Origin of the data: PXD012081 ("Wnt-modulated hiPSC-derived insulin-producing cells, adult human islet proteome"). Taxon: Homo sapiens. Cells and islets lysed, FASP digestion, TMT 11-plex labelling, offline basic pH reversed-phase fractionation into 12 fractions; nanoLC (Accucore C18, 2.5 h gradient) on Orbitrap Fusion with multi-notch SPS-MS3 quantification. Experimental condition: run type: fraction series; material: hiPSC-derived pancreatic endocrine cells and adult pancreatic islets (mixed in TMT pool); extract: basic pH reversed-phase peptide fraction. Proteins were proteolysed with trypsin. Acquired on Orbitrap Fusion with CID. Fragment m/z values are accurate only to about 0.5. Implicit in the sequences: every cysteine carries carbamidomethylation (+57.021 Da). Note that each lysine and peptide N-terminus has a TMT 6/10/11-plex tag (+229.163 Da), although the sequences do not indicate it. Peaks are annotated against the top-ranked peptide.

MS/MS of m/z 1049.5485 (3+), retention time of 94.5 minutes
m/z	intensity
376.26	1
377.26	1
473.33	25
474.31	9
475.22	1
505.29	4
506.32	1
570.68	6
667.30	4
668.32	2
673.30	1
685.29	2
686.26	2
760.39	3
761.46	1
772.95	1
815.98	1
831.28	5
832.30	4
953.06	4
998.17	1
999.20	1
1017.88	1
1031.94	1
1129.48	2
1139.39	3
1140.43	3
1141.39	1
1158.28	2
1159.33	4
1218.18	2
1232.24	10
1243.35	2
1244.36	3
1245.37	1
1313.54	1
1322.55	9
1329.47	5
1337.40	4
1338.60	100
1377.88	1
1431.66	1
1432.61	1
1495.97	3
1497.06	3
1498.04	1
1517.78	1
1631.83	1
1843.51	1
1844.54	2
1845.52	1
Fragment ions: 473.33 [y2+ +PK]; 685.29 [y4+ +PD]; 1139.39 [y6+ +PK]; 505.29 [b2+ +FQ]; 760.39 [b5+ +PAS]; 831.28 [b6+ +A]; 1243.35 [b10+]; 1337.40 [b21++]; 667.30 [y4-H2O+]; 474.31 [y2+ isotope]; 506.32 [b2+ isotope]; 761.46 [b5+ isotope]
Shortlist: {"FQPASAPAEDCISSSTEPKPDPK": "99%"}
Mass error: +0.8 ppm; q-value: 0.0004; Neutral mass: 3145.624 Da; Order not shown by the fragments: F1-Q2, P3-S5, P7-D10, C11-E17, P18-K19, P20-D21, P22-K23